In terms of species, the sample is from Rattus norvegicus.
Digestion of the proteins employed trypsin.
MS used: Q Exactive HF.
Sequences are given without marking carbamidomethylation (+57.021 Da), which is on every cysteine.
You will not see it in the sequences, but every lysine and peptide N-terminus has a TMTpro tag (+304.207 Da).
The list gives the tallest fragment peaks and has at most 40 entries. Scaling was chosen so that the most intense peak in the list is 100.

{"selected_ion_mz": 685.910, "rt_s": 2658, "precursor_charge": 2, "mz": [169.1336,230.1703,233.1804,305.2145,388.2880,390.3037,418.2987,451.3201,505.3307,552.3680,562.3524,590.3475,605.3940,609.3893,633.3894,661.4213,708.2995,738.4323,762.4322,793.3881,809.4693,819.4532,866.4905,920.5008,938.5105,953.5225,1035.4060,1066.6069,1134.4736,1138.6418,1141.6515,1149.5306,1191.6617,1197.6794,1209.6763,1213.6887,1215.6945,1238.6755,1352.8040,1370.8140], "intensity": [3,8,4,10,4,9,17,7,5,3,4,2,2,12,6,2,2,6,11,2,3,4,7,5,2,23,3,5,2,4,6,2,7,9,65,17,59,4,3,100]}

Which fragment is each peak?
y1 = 451.32, y2 = 552.37, y3 = 609.39, y4 = 738.43, y5 = 809.47, y6 = 866.49, y7 = 953.52, b1 = 418.30, b2 = 505.33, b3 = 562.35, b4 = 633.39, b5 = 762.43, b6 = 819.45, b7 = 920.50, a1 = 390.30, a4 = 605.39, p = 1370.81, tag ion = 305.21

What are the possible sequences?
ISGAEGTK
Match confidence: 0.99